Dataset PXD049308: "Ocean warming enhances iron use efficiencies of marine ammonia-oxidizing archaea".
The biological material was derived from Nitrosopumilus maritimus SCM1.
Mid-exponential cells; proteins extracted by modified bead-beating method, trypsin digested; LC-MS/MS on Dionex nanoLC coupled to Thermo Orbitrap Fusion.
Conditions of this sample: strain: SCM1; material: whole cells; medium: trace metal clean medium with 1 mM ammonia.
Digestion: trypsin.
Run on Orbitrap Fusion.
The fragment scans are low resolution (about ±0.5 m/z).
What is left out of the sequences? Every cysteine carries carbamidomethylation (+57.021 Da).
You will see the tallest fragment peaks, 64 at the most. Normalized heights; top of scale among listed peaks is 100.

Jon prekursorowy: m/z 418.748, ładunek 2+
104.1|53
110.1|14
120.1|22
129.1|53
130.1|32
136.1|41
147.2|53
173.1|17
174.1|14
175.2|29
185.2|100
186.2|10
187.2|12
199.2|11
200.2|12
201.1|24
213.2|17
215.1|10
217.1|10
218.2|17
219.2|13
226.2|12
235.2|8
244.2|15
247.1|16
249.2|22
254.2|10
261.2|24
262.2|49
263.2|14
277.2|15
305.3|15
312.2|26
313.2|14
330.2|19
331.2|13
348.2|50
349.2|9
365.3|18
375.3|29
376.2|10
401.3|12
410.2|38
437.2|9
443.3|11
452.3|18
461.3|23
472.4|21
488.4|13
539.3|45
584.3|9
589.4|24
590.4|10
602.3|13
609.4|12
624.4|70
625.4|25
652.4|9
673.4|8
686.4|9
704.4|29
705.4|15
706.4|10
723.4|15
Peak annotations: y1 = 147.2; y2 = 261.2; y3 = 348.2; y4 = 461.3; y5 = 624.4; y6 = 723.4; b2 = 213.2; y1-18 = 129.1; y2-17 = 244.2; y3-18 = 330.2; y4-18 = 443.3; b6-17 = 673.4; a2 = 185.2; parent-18(2+) = 410.2; Y immonium = 136.1; y5+i = 625.4
Best hit: LVYLSNK - 99%
Mods: none; Calculated monoisotopic mass: 835.4804 Da; Backbone bonds with an ion: 6 of 6; From protein: Antitoxin SocA-like Panacea domain-containing protein (Nmar_1211, A9A5V2); Protein positions: 27-33; Species: Nitrosopumilus maritimus; Neutral mass: 835.481 Da; Residues whose order the peaks leave open: none